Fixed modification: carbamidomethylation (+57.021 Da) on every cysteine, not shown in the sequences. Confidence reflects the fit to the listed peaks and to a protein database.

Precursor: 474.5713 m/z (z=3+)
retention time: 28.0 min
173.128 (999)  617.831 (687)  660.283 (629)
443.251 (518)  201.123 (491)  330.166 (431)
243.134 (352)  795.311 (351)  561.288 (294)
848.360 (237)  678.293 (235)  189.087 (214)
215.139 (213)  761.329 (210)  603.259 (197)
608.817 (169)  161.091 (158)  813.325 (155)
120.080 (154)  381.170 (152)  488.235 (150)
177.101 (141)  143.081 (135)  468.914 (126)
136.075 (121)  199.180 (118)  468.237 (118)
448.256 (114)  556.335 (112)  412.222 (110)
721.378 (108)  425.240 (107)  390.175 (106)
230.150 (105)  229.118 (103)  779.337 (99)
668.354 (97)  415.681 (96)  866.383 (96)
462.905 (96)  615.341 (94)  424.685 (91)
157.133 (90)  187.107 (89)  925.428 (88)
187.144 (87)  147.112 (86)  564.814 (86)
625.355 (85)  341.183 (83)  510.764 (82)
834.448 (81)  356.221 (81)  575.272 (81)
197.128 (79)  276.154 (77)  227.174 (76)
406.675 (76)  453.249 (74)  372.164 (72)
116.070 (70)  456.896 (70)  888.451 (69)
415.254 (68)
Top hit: TVELISTGDEETK (confidence 99%)
Mods: none
Elemental formula: C59H100N14O26
Peak labels: y1+ = 147.112 | y6+ = 678.293 | y7+ = 779.337 | y7++ = 390.175 | y8+ = 866.383 | b2+ = 201.123 | b3+ = 330.166 | b4+ = 443.251 | b5+ = 556.335 | y2-H2O+ = 230.150 | y2-NH3++ = 116.070 | y4-H2O+ = 488.235 | y5-H2O+ = 603.259 | y6-H2O+ = 660.283 | y7-H2O+ = 761.329 | y7-H2O++ = 381.170 | y8-H2O+ = 848.360 | y8-H2O++ = 424.685 | b4-H2O+ = 425.240 | b6-H2O+ = 625.355 | a2+ = 173.128 | a4+ = 415.254 | int(ST-CO) = 161.091 | int(ST) = 189.087 | int(LI-CO) = 199.180 | int(EL-CO) = 215.139 | int(LI) = 227.174 | int(VE) = 229.118 | int(EL) = 243.134 | int(ELI) = 356.221

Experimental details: Sample conditions: run type: standard. The data were collected using HCD fragmentation. The peptides are synthetic standards.